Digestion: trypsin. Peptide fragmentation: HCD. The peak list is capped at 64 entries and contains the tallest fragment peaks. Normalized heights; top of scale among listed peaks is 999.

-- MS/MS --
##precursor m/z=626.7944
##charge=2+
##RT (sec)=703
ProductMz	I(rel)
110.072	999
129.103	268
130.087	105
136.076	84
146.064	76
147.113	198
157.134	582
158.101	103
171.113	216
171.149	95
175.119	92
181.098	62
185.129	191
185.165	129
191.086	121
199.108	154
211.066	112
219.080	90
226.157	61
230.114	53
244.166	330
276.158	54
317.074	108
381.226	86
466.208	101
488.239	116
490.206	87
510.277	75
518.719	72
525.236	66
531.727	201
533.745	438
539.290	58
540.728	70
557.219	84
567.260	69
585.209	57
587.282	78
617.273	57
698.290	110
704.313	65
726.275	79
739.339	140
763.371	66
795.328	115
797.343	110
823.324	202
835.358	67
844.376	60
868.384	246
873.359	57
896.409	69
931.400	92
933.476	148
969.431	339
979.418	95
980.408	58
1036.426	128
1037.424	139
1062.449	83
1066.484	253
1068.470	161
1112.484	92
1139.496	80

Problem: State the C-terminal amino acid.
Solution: K, lysine.

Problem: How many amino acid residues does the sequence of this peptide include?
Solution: Residue count: 12.

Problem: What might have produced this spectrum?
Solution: IAGDVGDHPDEK (0.99)

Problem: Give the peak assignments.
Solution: y1 = 147.113 | y2 = 276.158 | y4 = 488.239 | y7 = 797.343 | y8 = 896.409 | y10 = 1068.470 | y11 = 1139.496 | b2 = 185.129 | y1-18 = 129.103 | y1-17 = 130.087 | a2 = 157.134 | imm(H) = 110.072

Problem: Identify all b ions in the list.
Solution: b2.

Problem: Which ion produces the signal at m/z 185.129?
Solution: Assignment for m/z 185.129: b2, i.e. the first 2 residues (IA), charge 1+.

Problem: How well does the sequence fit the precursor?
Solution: Calculation gives m/z 626.7938, hence an error of +0.9 ppm.

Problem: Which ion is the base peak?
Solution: The ion imm(H) gives the peak at m/z 110.072; it corresponds to the immonium ion of histidine.